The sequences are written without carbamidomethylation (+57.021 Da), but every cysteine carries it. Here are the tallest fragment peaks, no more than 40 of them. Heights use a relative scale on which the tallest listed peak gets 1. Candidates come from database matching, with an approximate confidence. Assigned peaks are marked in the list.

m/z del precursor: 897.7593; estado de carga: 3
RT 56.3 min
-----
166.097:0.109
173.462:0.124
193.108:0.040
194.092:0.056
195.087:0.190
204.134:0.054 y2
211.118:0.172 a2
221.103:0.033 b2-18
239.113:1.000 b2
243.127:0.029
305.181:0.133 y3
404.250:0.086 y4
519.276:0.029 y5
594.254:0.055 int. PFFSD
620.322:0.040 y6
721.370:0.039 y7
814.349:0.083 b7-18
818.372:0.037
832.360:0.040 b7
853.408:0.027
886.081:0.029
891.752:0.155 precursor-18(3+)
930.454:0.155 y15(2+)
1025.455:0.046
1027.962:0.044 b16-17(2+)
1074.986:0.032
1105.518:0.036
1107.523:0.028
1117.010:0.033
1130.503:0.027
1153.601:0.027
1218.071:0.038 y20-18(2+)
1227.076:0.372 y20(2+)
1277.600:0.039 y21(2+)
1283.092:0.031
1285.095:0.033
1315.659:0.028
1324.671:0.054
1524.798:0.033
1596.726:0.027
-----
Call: HTPFFSDYRPQFYFHTTDVTGK
Confidence: high, 90%
Mods: none; Calculated monoisotopic mass: 2690.2554 Da; Intensity explained: 70%; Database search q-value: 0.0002; Residues whose order the peaks leave open: P3-D7, Y8-H15, G21-K22

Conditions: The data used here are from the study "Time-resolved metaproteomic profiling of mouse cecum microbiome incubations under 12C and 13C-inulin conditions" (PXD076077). The enzyme used for digestion was trypsin. Acquired on Orbitrap Fusion with HCD.